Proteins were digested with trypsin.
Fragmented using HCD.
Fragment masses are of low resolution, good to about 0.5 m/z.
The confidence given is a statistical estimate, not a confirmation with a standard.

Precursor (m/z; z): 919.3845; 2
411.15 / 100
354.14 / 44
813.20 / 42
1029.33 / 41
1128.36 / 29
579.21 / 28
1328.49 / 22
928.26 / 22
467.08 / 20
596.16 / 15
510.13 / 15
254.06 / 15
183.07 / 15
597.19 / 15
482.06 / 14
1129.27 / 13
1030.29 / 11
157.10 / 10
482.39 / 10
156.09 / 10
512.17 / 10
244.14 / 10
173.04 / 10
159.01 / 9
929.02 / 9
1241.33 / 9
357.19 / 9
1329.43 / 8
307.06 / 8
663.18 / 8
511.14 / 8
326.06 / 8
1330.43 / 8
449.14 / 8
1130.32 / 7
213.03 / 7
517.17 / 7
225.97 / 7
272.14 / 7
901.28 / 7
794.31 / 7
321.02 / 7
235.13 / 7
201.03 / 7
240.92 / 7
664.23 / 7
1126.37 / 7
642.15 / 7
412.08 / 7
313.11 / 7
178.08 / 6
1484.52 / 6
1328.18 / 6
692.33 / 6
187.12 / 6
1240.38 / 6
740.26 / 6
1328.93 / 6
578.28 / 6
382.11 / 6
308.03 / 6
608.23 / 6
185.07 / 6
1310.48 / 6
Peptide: C[Pyro-carbamidomethyl]PLGVSLVTDGC[Carbamidomethyl]EC[Carbamidomethyl]C[Carbamidomethyl]K
Posterior probability: 0.65
Could also be: something unlisted [0.35]
Neutral mass: 1836.754 Da
Peak annotations: 411.15 [b4], 354.14 [b3], 813.20 [y6], 1029.33 [y8], 1128.36 [y9], 579.21 [b6-H2O], 1328.49 [y11], 928.26 [y7], 467.08 [y3], 596.16 [y4], 510.13 [b5], 597.19 [b6], 482.06 [a5], 1129.27 [y9 iso1], 1030.29 [y8 iso1], 1241.33 [y10], 307.06 [y2], 326.06 [a3], 449.14 [y3-H2O], 213.03 [a2], 240.92 [b2], 412.08 [b4 iso1], 1484.52 [y13], 692.33 [b7-H2O], 578.28 [y4-H2O], 1310.48 [y11-H2O]